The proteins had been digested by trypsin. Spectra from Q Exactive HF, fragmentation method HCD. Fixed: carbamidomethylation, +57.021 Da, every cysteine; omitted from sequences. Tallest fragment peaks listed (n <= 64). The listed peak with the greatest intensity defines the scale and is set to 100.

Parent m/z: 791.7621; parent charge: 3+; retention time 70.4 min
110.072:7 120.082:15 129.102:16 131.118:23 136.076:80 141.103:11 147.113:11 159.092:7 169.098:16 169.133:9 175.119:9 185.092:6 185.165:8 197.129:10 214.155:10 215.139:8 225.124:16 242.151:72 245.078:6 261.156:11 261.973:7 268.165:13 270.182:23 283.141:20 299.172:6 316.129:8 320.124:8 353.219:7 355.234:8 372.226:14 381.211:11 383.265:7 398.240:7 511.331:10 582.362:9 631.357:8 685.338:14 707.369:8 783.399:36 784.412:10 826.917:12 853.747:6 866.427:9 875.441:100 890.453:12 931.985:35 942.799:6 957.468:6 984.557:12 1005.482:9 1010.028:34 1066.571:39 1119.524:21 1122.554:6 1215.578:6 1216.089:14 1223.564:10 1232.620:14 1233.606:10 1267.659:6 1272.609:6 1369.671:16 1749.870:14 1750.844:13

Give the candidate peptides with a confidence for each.
IQLGVIPSPVHLNDVQQCLSR, 99%

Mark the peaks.
immonium H 110.072 | int. PV-CO 169.133 | y1 175.119 | int. PS 185.092 | int. PV 197.129 | a2 214.155 | b2-NH3 225.124 | b2 242.151 | int. LGV 270.182 | int. QLG 299.172 | b3 355.234 | int. LGVI 383.265 | int. QLGV 398.240 | b5 511.331 | int. PSPVHL 631.357 | y11²⁺ 685.338 | y13²⁺ 783.399 | y14²⁺ 826.917 | y15²⁺ 875.441 | y7 890.453 | y16²⁺ 931.985 | y8 1005.482 | y18²⁺ 1010.028 | y19²⁺ 1066.571 | y9 1119.524 | y10-NH3 1215.578 | y10 1232.620 | y11 1369.671 | y15 1749.870

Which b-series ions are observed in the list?
b2, b3 and b5.

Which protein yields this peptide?
Uncharacterized protein isoform X1 (LOC100330485, A0A8M9PY66), residues 290 to 310.